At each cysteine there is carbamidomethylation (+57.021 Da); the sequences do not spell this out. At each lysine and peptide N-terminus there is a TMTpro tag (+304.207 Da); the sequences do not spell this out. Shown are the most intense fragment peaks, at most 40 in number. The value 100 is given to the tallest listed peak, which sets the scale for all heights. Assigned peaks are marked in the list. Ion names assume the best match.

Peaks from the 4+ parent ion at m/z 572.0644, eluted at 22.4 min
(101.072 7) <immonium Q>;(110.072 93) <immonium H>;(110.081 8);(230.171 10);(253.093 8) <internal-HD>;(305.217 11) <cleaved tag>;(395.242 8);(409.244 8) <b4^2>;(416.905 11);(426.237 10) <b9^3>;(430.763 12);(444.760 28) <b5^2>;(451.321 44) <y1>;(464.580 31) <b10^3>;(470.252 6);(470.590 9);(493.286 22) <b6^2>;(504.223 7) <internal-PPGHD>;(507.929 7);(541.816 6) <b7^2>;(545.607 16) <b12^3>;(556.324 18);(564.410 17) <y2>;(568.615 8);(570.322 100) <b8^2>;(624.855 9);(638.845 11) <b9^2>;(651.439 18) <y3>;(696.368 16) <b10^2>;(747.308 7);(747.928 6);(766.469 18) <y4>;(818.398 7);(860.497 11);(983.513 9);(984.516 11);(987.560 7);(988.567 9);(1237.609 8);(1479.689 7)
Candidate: RPMQAPPGHDQDSLK
Match probability: 99%
Could also be: none close
Monoisotopic mass: 2284.2243 Da
Error: +1.8 ppm
Backbone bonds with an ion: 11 of 14
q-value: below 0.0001
Protein match: Golgi-associated PDZ and coiled-coil motif-containing protein (Gopc, Q8BH60)
Observed mass: 2284.228 Da
Residues whose order the peaks leave open: R1-Q4

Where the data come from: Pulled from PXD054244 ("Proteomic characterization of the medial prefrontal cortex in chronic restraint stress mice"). The origin of the sample is Mus musculus. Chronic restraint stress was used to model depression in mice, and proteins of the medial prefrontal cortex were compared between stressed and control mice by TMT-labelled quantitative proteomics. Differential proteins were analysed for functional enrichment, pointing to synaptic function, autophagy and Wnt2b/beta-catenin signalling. Experimental condition: material: medial prefrontal cortex. The digest was prepared with trypsin. MS used: Orbitrap Fusion Lumos.